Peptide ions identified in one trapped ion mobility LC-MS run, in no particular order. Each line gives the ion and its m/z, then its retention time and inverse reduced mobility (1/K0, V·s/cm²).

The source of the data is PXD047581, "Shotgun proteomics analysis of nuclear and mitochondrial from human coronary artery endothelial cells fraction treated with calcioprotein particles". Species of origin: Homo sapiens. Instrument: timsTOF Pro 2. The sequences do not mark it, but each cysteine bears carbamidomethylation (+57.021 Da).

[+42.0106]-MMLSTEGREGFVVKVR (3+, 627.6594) RT 37.2 min; 1/K0 = 0.906
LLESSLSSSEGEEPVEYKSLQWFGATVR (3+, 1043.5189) RT 45.0 min; 1/K0 = 1.083
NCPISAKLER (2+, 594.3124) RT 12.0 min; 1/K0 = 0.920
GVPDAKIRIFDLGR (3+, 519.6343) RT 32.0 min; 1/K0 = 0.773
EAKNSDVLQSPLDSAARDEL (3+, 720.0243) RT 32.7 min; 1/K0 = 0.867
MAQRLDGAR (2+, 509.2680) RT 8.0 min; 1/K0 = 0.864
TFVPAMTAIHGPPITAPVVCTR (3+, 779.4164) RT 43.0 min; 1/K0 = 0.922
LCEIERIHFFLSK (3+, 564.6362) RT 34.7 min; 1/K0 = 0.824
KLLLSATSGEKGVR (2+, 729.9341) RT 12.5 min; 1/K0 = 1.008
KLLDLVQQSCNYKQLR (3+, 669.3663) RT 27.4 min; 1/K0 = 0.925
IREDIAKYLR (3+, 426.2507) RT 19.9 min; 1/K0 = 0.797
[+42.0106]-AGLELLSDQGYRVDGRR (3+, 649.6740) RT 36.1 min; 1/K0 = 0.884
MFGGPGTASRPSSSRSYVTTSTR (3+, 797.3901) RT 14.5 min; 1/K0 = 1.008
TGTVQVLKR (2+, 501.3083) RT 9.7 min; 1/K0 = 0.856
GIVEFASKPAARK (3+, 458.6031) RT 12.7 min; 1/K0 = 0.760
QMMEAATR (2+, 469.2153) RT 9.5 min; 1/K0 = 0.807
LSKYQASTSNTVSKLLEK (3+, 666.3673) RT 21.1 min; 1/K0 = 0.946
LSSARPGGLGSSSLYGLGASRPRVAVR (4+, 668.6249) RT 25.0 min; 1/K0 = 0.971
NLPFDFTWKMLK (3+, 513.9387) RT 47.4 min; 1/K0 = 0.817
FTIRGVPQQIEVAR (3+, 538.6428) RT 29.8 min; 1/K0 = 0.856
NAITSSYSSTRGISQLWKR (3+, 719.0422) RT 27.9 min; 1/K0 = 0.975
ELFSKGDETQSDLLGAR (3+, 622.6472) RT 27.3 min; 1/K0 = 0.836
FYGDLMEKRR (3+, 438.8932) RT 14.4 min; 1/K0 = 0.729
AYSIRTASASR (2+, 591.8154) RT 9.2 min; 1/K0 = 0.912
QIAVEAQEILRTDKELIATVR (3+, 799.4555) RT 43.9 min; 1/K0 = 1.018
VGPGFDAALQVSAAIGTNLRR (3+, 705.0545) RT 44.1 min; 1/K0 = 0.994
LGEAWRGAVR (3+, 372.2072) RT 15.1 min; 1/K0 = 0.731
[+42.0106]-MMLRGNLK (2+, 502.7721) RT 25.6 min; 1/K0 = 0.853
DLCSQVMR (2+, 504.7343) RT 19.0 min; 1/K0 = 0.815
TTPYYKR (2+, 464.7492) RT 7.8 min; 1/K0 = 0.817
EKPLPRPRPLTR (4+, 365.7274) RT 9.3 min; 1/K0 = 0.738
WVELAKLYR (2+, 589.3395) RT 29.5 min; 1/K0 = 0.934
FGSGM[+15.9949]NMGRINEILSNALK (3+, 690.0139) RT 41.4 min; 1/K0 = 0.902
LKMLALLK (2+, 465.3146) RT 29.6 min; 1/K0 = 0.837
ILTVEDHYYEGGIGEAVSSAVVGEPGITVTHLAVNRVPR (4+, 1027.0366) RT 44.6 min; 1/K0 = 1.127
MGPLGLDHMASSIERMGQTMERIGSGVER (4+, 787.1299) RT 47.0 min; 1/K0 = 0.994
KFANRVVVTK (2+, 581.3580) RT 8.6 min; 1/K0 = 0.904
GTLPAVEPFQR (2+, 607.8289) RT 29.4 min; 1/K0 = 0.903
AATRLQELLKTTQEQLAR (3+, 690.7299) RT 34.5 min; 1/K0 = 0.953